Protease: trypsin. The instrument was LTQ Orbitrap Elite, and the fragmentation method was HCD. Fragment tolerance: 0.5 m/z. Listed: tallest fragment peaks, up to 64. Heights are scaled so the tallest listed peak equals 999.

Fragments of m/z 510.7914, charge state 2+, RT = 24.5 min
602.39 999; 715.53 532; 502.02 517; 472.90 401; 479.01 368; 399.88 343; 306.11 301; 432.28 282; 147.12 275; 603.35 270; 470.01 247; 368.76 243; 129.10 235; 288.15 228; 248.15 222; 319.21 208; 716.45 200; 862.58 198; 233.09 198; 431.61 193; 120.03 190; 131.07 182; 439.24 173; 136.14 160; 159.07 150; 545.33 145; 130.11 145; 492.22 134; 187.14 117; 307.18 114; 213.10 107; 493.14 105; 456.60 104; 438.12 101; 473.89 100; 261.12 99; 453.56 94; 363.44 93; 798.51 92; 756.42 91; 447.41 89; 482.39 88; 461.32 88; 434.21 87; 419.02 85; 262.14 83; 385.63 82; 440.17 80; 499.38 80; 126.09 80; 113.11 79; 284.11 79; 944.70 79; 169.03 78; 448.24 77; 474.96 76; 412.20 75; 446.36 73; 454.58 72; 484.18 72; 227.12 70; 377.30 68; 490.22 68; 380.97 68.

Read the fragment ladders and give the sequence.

Precursor m/z = 510.7914, charge = 2+, neutral mass = 1019.568 Da.

y series, reading in from the C-terminus, initial value water plus a proton (19.018):
y1 147.12: +128.10 = K/Q
y2 248.15: +101.03 = T
y3 319.21: +71.06 = A
y4 432.28: +113.07 = L/I
y5 545.33: +113.05 = L/I
y6 602.39: +57.06 = G
y7 715.53: +113.14 = L/I
y8 862.58: +147.05 = maybe F, or M(+15.99)
The gap from the last y ion to the whole peptide (MH+) is 158.00, which corresponds to a gap, perhaps A + S, or G + T

With a proton (1.007) as the starting point, the b ladder from the N-terminus reads:
b2 159.07: +158.06 = a gap, perhaps A + S, or G + T
b3 306.11: +147.04 = maybe F, or M(+15.99)

Putting the steps together: [gap 158.06][gap 147.04]LGLLAT(K/Q). This is not a full sequence. Any L could be I.

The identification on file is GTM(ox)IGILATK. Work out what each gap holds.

158.06 Da is GT, whose residues add up to 158.069.
147.04 Da is M(ox), whose residues add up to 147.035.
Total: 1019.569 Da calculated, 1019.568 Da from the precursor.

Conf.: 99%
Labelled peaks: y1-H2O at 129.10, a2 at 131.07, y1 at 147.12, b2 at 159.07, y2 at 248.15, b3-H2O at 288.15, b3 at 306.11, y3 at 319.21, y4 at 432.28, y9 2+ at 482.39, precursor-H2O 2+ at 502.02, y5 at 545.33, y6 at 602.39, y6 isotope at 603.35, y7 at 715.53, y7 isotope at 716.45, y8 at 862.58